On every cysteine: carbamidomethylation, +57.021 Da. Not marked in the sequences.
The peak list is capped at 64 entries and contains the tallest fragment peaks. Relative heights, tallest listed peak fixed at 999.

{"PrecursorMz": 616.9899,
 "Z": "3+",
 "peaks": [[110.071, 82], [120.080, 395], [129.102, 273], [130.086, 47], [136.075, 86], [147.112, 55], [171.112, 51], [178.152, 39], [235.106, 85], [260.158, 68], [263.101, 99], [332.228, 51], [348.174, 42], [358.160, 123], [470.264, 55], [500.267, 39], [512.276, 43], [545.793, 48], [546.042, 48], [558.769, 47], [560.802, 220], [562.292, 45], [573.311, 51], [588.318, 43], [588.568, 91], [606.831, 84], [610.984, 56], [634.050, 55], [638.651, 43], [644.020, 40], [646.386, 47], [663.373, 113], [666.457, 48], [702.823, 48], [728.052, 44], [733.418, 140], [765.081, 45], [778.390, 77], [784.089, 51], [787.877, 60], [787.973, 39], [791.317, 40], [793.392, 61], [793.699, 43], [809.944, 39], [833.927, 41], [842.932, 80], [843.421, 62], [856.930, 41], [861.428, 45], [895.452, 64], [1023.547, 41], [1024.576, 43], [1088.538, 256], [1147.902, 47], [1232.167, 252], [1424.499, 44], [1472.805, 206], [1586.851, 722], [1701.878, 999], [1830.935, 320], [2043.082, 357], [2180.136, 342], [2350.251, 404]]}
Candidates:
1. FDNFLRWHSSNLGKK (99%)
Modified residues: none
Elemental formula: C85H125N25O22
Backbone bonds with an ion: 12 of 14
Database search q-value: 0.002
Residues whose order the peaks leave open: W7-H8, S10-N11
Peak assignments: 110.071 [imm H], 120.080 [imm F], 129.102 [y1-H2O+], 130.086 [y1-NH3+], 147.112 [y1+], 171.112 [internal LG], 235.106 [a2+], 263.101 [b2+], 332.228 [y3+], 558.769 [b8++], 606.831 [y10++], 610.984 [precursor-H2O+++], 646.386 [y6+], 663.373 [y11++], 702.823 [b11++], 733.418 [y7+], 787.877 [b13++], 793.392 [b6+], 1472.805 [y12+], 1586.851 [y13+], 1701.878 [y14+]

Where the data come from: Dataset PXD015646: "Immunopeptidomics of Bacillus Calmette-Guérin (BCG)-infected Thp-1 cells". Recorded for this sample: organism: Homo sapiens infected with Mycobacterium bovis BCG; strain: THP-1; material: macrophage-like cells (PMA-differentiated); treatment: infection with BCG-GFP; extract: HLA class I-bound peptides (W6/32 immunoprecipitation); fraction: pooled odd HPLC fractions. No enzymatic digestion preceded the measurement of these peptides. The measurements were made on Orbitrap Fusion Lumos.